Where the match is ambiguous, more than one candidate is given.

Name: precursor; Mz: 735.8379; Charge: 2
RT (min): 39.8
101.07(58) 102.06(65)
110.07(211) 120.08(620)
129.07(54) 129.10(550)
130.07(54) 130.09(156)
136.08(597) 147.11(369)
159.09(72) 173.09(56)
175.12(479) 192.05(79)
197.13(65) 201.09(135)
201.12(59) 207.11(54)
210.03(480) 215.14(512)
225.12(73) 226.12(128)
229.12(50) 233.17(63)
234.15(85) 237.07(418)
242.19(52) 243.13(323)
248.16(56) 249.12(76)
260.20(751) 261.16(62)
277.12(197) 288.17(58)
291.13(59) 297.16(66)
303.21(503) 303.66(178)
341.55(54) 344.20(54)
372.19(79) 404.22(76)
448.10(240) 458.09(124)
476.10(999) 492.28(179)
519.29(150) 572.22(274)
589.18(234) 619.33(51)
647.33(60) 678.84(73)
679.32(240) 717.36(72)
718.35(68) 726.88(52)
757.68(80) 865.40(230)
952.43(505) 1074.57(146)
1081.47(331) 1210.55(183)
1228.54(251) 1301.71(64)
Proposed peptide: ELFESWC(+57.02)TDKR
Confidence in the match: 0.99
Other possibilities: nothing close
Modifications: carbamidomethylation on C7 | Molecular formula: C64H95N17O21S | Theoretical neutral mass: 1469.6609 Da | Precursor error: +0.2 ppm | Order not fixed by the main ion series: E1-L2, T8-D9
Fragment annotation: 102.06 is a1; 120.08 is imm F; 159.09 is imm W; 175.12 is y1; 215.14 is a2; 225.12 is b2-18; 243.13 is b2; 303.21 is y2; 372.19 is b3-18; 519.29 is y4; 679.32 is y5; 865.40 is y6; 952.43 is y7; 1081.47 is y8; 1228.54 is y9

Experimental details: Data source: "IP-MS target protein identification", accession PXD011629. Antibody cross-linked to CNBr-activated Sepharose 4B, pull-down from membrane or nuclear extracts; target band excised from Coomassie-stained SDS-PAGE, in-gel digested; LC-MS/MS on Q Exactive or LTQ Orbitrap Velos. Conditions of this sample: material: SDS-PAGE gel band of immunoprecipitate; treatment: immunoprecipitation with monoclonal antibody; extract: antibody pull-down, in-gel digest. Digestion of the proteins employed trypsin. Fragmentation method: HCD.